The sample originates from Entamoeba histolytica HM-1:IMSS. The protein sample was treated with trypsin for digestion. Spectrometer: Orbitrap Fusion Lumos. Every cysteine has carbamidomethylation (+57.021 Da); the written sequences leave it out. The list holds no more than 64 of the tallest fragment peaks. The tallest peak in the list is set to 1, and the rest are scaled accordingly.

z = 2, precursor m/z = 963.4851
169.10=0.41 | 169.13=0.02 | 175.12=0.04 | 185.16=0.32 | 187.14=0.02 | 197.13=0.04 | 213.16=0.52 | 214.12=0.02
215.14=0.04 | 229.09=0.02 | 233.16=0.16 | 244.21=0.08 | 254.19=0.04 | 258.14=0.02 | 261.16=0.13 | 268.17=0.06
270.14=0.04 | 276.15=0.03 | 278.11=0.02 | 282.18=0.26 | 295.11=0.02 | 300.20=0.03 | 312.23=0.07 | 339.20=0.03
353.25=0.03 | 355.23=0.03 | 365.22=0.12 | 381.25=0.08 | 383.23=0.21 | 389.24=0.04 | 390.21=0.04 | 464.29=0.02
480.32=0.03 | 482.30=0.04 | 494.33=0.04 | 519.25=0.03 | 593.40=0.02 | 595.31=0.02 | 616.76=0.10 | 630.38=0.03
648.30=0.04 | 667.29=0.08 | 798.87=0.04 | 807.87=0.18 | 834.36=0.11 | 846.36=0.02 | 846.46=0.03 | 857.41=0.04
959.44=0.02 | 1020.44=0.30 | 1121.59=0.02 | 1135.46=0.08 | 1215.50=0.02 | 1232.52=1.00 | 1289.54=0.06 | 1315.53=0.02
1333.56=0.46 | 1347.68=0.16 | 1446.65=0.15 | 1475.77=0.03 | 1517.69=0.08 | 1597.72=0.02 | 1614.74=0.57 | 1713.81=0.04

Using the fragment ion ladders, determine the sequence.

The neutral mass is 1924.956 Da for the 2+ precursor at m/z 963.4851.

y ladder (C-terminus first), start = water + proton (19.018):
y1 175.12: +156.10 = R
y3 390.21: +215.09 = possibly N + T, or Q + S (order not shown)
y4 519.25: +129.04 = E
y5 648.30: +129.05 = E
y(n) 834.36: +186.06 = possibly W, or A + D, or E + G (order not shown)
y(n) 1020.44: +186.08 = W
y(n) 1135.46: +115.02 = D
y(n) 1232.52: +97.06 = P
y(n) 1333.56: +101.04 = T
y(n) 1446.65: +113.09 = L/I
y(n) 1517.69: +71.04 = A
y(n) 1614.74: +97.05 = P
y(n) 1713.81: +99.07 = V
From the final y ion to the full peptide (MH+): 212.15 = possibly L/I + V (order not shown)

b ladder as read from the N-terminus, with a proton (1.007) as the base:
b2 213.16: +212.15 = possibly L/I + V (order not shown)
b3 312.23: +99.07 = V
b5 480.32: +168.09 = possibly A + P (order not shown)
b6 593.40: +113.08 = L/I

What the steps support is <212.15>VPALTPDW<186.06>EE<215.09>R; they leave the rest open. Any L could be I.

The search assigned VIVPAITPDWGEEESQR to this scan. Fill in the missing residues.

212.15 Da is VI, whose residues add up to 212.152.
186.06 Da is GE, whose residues add up to 186.064.
215.09 Da is SQ, whose residues add up to 215.091.
Total: 1924.953 Da calculated, 1924.956 Da from the precursor.

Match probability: 0.99
Marked peaks: y1 at 175.12, y3 at 390.21, y4 at 519.25, y5 at 648.30, y7 at 834.36, y8 at 1020.44, y9 at 1135.46, y10 at 1232.52, y10^2 at 616.76, y11 at 1333.56, y11^2 at 667.29, y12 at 1446.65, y13 at 1517.69, y14 at 1614.74, y14^2 at 807.87, y15 at 1713.81, y15^2 at 857.41, b2 at 213.16, b3 at 312.23, b5 at 480.32, b6 at 593.40, y10-NH3 at 1215.50, y14-NH3 at 1597.72, y14-H2O^2 at 798.87, a2 at 185.16, internal-PA at 169.10, internal-VP-CO at 169.13, internal-IT-CO at 187.14, internal-VP at 197.13, internal-IT at 215.14, internal-VPA at 268.17, internal-PAI at 282.18, internal-IVPA at 381.25, internal-PAIT at 383.23, internal-PAITPD at 595.31